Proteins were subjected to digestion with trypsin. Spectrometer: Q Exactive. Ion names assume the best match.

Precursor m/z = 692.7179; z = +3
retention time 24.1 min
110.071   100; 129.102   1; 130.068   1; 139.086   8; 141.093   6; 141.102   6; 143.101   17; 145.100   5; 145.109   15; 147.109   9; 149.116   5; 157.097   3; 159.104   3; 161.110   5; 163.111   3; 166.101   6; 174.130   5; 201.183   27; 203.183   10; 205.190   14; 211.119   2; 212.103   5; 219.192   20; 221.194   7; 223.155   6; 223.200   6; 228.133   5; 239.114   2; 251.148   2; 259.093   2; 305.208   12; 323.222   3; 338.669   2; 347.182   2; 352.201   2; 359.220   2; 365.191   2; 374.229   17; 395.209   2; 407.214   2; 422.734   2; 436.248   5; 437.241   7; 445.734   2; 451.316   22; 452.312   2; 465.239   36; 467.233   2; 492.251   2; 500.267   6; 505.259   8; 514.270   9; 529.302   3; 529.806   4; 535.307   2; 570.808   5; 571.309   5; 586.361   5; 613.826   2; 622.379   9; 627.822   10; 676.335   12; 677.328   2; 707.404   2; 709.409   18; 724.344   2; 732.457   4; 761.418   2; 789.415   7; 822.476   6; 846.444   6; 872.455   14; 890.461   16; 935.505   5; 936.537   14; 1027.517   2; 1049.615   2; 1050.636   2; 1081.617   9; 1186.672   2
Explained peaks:
451.316,y1
622.379,y3
709.409,y4
822.476,y5
936.537,y6
1049.615,y7
1186.672,y8
465.239,b1
676.335,b3
789.415,b4
890.461,b5
1027.517,b6
514.270,b6²⁺
570.808,b7²⁺
627.822,b8²⁺
872.455,b5-H2O
505.259,b6-H2O²⁺
437.241,a1
761.418,a4
212.103,PN internal
223.155,HL-CO internal
228.133,NL internal
251.148,HL internal
365.191,HLN internal
110.071,immonium H
305.208,cleaved tag
571.309,b7²⁺ iso1
Proposed sequence: [+304.2054]-C[+57.0215]PNLTHLNLSGNK[+304.2054]
Posterior probability: 99%
Modifications: an iTRAQ 8-plex tag on the N-terminus, carbamidomethylation on C1 and an iTRAQ 8-plex tag on K13
Calculated mass: 2075.1407 Da
Explained intensity: 54%
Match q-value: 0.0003
Residues whose order the peaks leave open: P2-N3, G11-N12